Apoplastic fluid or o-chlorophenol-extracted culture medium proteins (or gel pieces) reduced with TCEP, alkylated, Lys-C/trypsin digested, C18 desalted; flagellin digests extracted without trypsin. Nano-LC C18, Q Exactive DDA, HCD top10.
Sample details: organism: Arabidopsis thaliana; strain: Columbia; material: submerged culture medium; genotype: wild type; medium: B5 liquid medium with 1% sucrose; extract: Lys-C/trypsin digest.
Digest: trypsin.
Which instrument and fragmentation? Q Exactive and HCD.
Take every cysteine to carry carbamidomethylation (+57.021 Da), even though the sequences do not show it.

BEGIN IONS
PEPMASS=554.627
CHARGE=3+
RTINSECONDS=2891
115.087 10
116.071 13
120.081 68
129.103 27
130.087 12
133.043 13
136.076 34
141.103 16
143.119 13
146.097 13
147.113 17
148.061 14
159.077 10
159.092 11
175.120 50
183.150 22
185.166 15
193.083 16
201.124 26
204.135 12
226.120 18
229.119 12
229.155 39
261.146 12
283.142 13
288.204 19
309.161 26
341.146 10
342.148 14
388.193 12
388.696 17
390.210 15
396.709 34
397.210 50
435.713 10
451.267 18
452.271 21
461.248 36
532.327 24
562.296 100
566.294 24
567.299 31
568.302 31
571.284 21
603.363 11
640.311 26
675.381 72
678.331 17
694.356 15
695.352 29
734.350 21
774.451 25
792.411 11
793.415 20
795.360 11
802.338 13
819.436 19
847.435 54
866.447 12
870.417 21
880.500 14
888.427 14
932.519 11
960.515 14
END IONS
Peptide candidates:
- LPM(ox)PGQFTVITAQSR, probability 0.98
Monoisotopic mass: 1660.8607 Da
Bond coverage: 7 of 14
Residues the ladder does not order: L1-Q6, F7-T8, Q13-S14
Fragment ions: F immonium at 120.081 | y(1) at 175.120 | a(2) at 183.150 | internal PGQ at 283.142 | internal PM(ox)P at 342.148 | y(3) at 390.210 | y(4) at 461.248 | y(5) at 562.296 | y(10)-NH3²⁺ at 567.299 | b(6) at 640.311 | y(6) at 675.381 | y(7) at 774.451 | b(8)-H2O at 870.417 | b(8) at 888.427